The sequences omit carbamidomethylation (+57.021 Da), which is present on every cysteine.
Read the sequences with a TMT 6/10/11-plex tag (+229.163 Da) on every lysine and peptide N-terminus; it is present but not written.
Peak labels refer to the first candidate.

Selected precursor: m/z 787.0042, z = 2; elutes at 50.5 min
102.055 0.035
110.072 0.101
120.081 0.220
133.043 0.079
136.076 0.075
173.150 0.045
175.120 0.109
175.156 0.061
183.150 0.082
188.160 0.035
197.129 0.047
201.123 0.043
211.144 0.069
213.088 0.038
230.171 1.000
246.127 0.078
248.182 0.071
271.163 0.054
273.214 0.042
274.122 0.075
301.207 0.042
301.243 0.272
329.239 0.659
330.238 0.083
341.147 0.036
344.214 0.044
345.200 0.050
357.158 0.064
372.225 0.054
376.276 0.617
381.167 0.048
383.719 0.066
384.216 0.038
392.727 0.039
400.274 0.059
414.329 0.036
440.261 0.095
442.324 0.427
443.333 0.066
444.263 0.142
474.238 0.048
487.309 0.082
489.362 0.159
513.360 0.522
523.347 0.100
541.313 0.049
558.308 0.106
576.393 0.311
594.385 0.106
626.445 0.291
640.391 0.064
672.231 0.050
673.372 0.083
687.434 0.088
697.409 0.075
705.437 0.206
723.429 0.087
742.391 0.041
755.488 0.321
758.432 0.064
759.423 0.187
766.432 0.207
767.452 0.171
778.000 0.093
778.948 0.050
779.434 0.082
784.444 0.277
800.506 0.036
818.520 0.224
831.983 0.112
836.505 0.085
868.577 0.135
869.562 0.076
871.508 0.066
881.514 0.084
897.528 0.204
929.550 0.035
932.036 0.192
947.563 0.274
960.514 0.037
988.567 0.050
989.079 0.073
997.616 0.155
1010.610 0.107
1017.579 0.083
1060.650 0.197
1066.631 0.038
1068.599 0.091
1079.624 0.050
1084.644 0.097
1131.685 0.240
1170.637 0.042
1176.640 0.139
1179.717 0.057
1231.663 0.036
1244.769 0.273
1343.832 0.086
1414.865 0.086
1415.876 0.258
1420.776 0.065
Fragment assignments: 376.276: y1; 489.362: y2; 576.393: y3; 705.437: y4; 818.520: y5; 947.563: y6; 1060.650: y7; 1131.685: y8; 1244.769: y9; 329.239: b1; 442.324: b2; 513.360: b3; 626.445: b4; 755.488: b5; 868.577: b6; 997.616: b7; 1084.644: b8; 800.506: y5-H2O; 929.550: y6-H2O; 1066.631: b8-H2O; 1179.717: b9-H2O; 301.243: a1; 414.329: a2; 778.000: p-H2O++; 201.123: int SL; 102.055: imm(E); 230.171: whole tag
Call: VLAIELESLK
Confidence: 99%
Modified residues: only the fixed ones; Calculated mass: 1571.9904 Da; Precursor error: +2.2 ppm; Intensity explained: 52%; Cleavages seen: 9 of 9; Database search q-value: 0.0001; Source protein: Shootin-1 (Shtn1, A0MZ67); Protein positions: 160-169; Observed mass: 1571.994 Da; Stretches of unproven order: none
Likely also present: DVPVGSIICITVEKPQDIEAFK (4+, m/z 787.20): 523.347: y2; 594.385: y3; 640.391: b4; 697.409: b5; 723.429: y4; 784.444: b6; 836.505: y5; 897.528: b7; 1010.610: b8; 1170.637: b9

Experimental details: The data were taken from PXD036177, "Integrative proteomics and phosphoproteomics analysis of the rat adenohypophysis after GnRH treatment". Origin (species): Rattus norvegicus. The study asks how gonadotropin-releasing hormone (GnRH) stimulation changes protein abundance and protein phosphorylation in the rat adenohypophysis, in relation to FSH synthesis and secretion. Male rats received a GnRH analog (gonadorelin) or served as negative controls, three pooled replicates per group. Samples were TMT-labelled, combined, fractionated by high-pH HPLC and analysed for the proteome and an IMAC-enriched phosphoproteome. Digestion: trypsin. MS instrument: Q Exactive HF | fragmentation: HCD.